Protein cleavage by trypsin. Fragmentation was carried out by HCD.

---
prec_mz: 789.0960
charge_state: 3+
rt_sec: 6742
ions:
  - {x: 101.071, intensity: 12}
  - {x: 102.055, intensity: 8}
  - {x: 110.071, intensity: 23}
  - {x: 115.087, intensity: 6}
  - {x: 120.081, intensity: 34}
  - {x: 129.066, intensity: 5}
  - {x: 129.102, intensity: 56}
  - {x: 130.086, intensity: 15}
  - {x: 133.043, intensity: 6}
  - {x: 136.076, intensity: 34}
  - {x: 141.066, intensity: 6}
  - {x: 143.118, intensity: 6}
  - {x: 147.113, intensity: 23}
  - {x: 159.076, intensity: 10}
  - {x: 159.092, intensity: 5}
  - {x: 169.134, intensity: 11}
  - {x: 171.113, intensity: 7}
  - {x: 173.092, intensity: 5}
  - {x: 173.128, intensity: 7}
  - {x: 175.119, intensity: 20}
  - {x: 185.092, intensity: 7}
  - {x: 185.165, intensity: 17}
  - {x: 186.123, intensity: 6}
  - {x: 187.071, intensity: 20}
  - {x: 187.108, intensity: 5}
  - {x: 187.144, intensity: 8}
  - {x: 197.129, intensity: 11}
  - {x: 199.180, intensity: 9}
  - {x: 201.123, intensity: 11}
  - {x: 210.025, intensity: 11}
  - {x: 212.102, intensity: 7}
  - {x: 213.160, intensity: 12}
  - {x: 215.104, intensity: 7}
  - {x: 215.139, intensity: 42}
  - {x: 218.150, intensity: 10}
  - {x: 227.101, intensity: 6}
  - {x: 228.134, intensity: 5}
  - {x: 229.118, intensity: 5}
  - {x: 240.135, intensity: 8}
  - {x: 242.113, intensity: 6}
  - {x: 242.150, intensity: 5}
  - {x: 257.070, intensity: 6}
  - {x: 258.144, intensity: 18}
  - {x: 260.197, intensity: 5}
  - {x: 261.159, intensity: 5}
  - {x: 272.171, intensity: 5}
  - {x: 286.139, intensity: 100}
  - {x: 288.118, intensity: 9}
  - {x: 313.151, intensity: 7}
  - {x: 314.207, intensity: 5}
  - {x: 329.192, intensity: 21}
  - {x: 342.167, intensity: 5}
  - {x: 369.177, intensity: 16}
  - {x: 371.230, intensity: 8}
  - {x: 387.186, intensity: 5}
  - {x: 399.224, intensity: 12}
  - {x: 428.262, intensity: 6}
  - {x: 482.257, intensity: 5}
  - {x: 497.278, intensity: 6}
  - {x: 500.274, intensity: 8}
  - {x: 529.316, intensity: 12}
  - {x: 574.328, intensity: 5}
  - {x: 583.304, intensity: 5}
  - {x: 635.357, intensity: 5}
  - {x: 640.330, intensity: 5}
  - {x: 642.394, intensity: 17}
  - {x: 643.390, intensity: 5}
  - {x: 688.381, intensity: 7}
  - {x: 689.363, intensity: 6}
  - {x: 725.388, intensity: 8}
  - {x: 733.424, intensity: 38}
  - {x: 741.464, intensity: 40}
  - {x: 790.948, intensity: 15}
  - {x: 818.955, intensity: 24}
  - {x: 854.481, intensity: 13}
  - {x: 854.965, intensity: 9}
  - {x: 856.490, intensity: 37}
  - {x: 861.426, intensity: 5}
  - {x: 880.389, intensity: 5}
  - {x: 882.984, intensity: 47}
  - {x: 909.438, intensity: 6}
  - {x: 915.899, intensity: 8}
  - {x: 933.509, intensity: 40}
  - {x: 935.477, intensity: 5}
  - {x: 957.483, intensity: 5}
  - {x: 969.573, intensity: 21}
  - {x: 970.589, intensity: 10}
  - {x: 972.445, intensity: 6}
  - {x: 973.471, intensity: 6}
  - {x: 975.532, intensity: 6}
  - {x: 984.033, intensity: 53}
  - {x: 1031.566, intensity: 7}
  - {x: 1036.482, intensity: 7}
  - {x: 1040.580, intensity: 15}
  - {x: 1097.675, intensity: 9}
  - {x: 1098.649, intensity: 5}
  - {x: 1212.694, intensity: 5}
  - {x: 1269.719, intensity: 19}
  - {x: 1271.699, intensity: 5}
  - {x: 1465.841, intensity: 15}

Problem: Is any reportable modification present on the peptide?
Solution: Yes, the peptide is modified: deamidation on N17.

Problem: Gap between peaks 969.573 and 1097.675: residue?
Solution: The gap is 128.102, which matches lysine (K), residue mass 128.095.

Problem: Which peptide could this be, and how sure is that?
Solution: ADVLTTGAGNPVGDKLN(+0.98)VITVGPR (99%)

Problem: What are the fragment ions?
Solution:
m/z 286.139: b3
m/z 984.033: y20²⁺
m/z 882.984: y18²⁺
m/z 215.139: internal LT
m/z 933.509: y19²⁺
m/z 741.464: y7
m/z 733.424: y14²⁺
m/z 856.490: y8
m/z 818.955: y16²⁺
m/z 329.192: y3
m/z 969.573: y9
m/z 187.071: b2
m/z 175.119: y1
m/z 1269.719: y12
m/z 258.144: a3
m/z 185.165: internal VL-CO
m/z 642.394: y6
m/z 369.177: internal PVGD
m/z 1465.841: y14
m/z 1040.580: y21²⁺
m/z 854.481: y17²⁺
m/z 101.071: internal GA-CO
m/z 213.160: internal VL
m/z 399.224: b4
m/z 201.123: internal TV
m/z 197.129: internal PV
m/z 169.134: internal PV-CO
m/z 159.076: a2
m/z 1097.675: y10
m/z 187.144: internal LT-CO
m/z 500.274: b5
m/z 371.230: a4
m/z 215.104: internal DV
m/z 212.102: internal NP
m/z 173.128: internal TV-CO
m/z 1031.566: y21-H2O²⁺
m/z 428.262: y4
m/z 1212.694: y11
m/z 272.171: y2
m/z 583.304: b6-H2O
m/z 229.118: internal LN(+0.98)
m/z 129.066: internal GA
m/z 482.257: b5-H2O
m/z 187.108: internal DV-CO
m/z 314.207: internal VLT
m/z 640.330: b7-H2O
m/z 635.357: y12²⁺

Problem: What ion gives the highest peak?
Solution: The peak at m/z 286.139 is the ion b3, which here means the first 3 residues (ADV), charge 1+.